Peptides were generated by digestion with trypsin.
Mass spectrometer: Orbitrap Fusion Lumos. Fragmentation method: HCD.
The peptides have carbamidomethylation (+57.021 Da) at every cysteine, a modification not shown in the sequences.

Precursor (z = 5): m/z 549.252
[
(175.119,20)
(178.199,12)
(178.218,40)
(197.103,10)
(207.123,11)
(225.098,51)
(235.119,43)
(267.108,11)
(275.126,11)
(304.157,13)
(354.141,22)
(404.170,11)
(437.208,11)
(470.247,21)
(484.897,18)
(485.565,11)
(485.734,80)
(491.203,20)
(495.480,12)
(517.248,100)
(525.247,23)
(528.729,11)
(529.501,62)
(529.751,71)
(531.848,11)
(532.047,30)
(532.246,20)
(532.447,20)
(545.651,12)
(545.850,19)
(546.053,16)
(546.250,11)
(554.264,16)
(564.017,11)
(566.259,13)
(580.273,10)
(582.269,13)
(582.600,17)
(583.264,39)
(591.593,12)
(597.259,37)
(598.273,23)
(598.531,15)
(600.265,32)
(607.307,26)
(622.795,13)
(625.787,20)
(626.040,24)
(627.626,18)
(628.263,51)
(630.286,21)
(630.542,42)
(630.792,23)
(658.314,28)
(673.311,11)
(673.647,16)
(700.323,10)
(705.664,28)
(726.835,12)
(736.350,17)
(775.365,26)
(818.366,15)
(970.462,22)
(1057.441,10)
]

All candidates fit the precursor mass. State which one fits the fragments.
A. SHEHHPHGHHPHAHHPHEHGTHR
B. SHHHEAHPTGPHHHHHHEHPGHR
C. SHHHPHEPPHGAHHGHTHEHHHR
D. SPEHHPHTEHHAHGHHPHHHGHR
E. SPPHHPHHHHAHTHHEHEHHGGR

Answer: A
How many b and y ions does each candidate match? 26 for A, 5 for B, 7 for C, 2 for D and 1 for E.

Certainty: almost certain, 99%
Matched peaks: y(1) at 175.119; a(2) at 197.103; int HP-CO at 207.123; b(2) at 225.098; int HP at 235.119; int HE at 267.108; int HH at 275.126; y(5)^2+ at 304.157; b(3) at 354.141; int HEH at 404.170; y(7)^2+ at 437.208; y(4) at 470.247; y(12)^3+ at 484.897; y(8)^2+ at 485.734; b(4) at 491.203; y(13)^3+ at 517.248; b(9)^2+ at 528.729; y(22)^5+ at 531.848; y(22)^5+ M+1 at 532.047; y(22)^5+ M+2 at 532.246; y(22)^5+ M+3 at 532.447; prec-H2O^5+ at 545.651; prec-NH3^5+ at 545.850; prec-NH3^5+ M+1 at 546.053; prec-NH3^5+ M+2 at 546.250; y(9)^2+ at 554.264; int PHGHH at 566.259; int PHAHH at 580.273; b(15)^3+ at 591.593; b(10)^2+ at 597.259; a(5) at 600.265; y(5) at 607.307; y(10)^2+ at 622.795; y(16)^3+ at 627.626; b(5) at 628.263; y(11)^2+ at 658.314; y(17)^3+ at 673.311; y(17)^3+ M+1 at 673.647; y(18)^3+ at 705.664; y(12)^2+ at 726.835; y(6) at 736.350; y(13)^2+ at 775.365; b(14)^2+ at 818.366; y(8) at 970.462